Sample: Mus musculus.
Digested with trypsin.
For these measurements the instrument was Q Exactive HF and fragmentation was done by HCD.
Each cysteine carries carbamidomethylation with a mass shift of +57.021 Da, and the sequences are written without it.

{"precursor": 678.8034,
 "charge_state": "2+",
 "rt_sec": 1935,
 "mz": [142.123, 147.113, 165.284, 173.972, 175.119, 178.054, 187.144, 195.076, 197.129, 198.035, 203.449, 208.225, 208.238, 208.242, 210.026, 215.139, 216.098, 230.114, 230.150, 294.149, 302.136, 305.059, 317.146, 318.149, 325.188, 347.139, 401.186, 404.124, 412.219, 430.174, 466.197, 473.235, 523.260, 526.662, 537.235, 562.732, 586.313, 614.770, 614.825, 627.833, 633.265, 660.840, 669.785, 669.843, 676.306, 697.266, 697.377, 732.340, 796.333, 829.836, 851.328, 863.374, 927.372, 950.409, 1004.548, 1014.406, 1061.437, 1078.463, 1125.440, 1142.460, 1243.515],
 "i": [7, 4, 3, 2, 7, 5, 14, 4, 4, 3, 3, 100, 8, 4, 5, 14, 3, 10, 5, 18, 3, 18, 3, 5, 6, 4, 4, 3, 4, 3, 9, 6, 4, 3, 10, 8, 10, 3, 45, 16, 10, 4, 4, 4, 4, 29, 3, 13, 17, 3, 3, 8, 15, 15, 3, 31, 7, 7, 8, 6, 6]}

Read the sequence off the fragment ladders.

The neutral mass is 1355.592 Da for the 2+ precursor at m/z 678.8034.

y ions, from the C-terminus, starting at water plus a proton (19.018):
y1 147.113: +128.095 = K
y2 294.149: +147.036 = M(+15.99)
y4 466.197: +172.048 = maybe D + G; order not shown
y5 537.235: +71.038 = A
y6 697.266: +160.031 = C(+57.02)
y7 796.333: +99.067 = V
y8 927.372: +131.039 = M
y9 1014.406: +87.034 = S
y10 1142.460: +128.054 = Q
y11 1243.515: +101.055 = T
Last y ion to whole peptide (MH+): 113.08 = L/I

The steps fix LTQSMVCA[172.048]M[Oxidation]K, where a mass stands for residues that they leave open. L stands for leucine or isoleucine, which have the same mass.

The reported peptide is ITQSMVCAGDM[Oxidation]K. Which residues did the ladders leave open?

172.048 Da is GD, whose residues add up to 172.048.
Total: 1355.588 Da calculated, 1355.592 Da from the precursor.

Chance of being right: 99%
Assigned peaks: y1 = 147.113 | a2 = 187.144 | b2-H2O = 197.129 | b2 = 215.139 | y2-CH4SO = 230.150 | y2 = 294.149 | TQS internal = 317.146 | SMV internal = 318.149 | b3-H2O = 325.188 | QSM internal = 347.139 | CAGD internal = 404.124 | b4-H2O = 412.219 | y4 = 466.197 | y5-CH4SO = 473.235 | y5 = 537.235 | y10-H2O++ = 562.732 | y6-CH4SO = 633.265 | y6 = 697.266 | y7-CH4SO = 732.340 | y7 = 796.333 | y8-CH4SO = 863.374 | y8 = 927.372 | y9-CH4SO = 950.409 | y9 = 1014.406 | y10-CH4SO = 1078.463 | y10-NH3 = 1125.440 | y10 = 1142.460 | y11 = 1243.515